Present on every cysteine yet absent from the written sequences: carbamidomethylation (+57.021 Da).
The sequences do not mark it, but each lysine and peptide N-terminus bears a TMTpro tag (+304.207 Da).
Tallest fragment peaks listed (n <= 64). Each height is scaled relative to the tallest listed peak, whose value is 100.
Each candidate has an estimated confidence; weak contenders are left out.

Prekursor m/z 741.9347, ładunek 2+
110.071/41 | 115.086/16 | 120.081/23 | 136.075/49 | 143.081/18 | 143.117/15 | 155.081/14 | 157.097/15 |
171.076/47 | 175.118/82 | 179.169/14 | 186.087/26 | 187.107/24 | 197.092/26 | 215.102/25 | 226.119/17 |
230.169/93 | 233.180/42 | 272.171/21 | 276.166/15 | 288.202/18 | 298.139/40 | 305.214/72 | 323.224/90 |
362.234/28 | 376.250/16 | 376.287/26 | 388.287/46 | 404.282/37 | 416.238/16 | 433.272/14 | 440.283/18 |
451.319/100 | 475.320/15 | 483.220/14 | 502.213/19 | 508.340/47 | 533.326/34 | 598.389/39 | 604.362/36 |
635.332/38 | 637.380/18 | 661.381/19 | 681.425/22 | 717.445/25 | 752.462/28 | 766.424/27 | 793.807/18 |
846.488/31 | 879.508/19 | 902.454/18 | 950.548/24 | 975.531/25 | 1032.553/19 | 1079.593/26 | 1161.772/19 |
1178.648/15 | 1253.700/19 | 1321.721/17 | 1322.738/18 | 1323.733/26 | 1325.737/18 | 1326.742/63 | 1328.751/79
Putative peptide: VEALEEGK 99%
Mods: only the fixed ones | Chemical formula: C53[13C]14H113N11[15N]4O21 | Share of listed intensity explained: 29% | Bonds covered: 7 of 7 | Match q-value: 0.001 | Protein's organism: Homo sapiens | Specificity: one end was not made by the enzyme | Order taken from the database: none
Matched peaks: cleaved tag = 305.214 | a1 = 376.287 | b1 = 404.282 | y1 = 451.319 | y2 = 508.340 | b2 = 533.326 | b3 = 604.362 | y3 = 637.380 | b4 = 717.445 | y4 = 766.424 | b5 = 846.488 | y5 = 879.508 | y6 = 950.548 | b6 = 975.531 | b7 = 1032.553 | y7 = 1079.593

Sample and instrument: Material from Homo sapiens was analysed. The digest was prepared with trypsin. Tandem mass spectra were obtained on Orbitrap Exploris 480 by means of HCD fragmentation.